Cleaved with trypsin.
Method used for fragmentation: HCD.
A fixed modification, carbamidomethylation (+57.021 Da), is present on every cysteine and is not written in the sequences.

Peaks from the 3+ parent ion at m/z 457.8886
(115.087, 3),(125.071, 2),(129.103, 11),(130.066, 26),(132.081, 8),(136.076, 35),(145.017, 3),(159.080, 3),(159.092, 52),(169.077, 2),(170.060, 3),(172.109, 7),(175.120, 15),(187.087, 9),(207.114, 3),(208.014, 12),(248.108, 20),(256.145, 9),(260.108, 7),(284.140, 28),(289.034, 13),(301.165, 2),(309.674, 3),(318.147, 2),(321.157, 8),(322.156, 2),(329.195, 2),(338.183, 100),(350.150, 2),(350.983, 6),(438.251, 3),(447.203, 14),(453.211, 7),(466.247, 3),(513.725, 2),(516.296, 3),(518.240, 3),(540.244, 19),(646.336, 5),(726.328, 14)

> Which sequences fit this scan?
- KAPWYWSDYR (0.99)

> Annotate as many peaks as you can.
* 136.08 = immonium Y
* 159.09 = immonium W
* 175.12 = y1+
* 256.15 = internal PW-CO
* 284.14 = internal PW
* 321.16 = y2-NH3+
* 322.16 = internal WY-CO
* 338.18 = y2+
* 350.15 = internal WY
* 447.20 = internal PWY
* 453.21 = y3+
* 466.25 = b4-NH3+
* 518.24 = internal APWY
* 540.24 = y4+
* 646.34 = b5+
* 726.33 = y5+

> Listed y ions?
y1, y2, y3, y4 and y5.

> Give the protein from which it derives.
Electroneutral sodium bicarbonate exchanger 1 (SLC4A8, Q2Y0W8), residues 462 to 471.

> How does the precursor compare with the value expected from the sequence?
Referenced to the computed m/z of 457.8875, the error is +2.3 ppm.

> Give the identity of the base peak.
m/z 338.183 is assigned as y2+, that is, the last 2 residues (YR), charge 1+.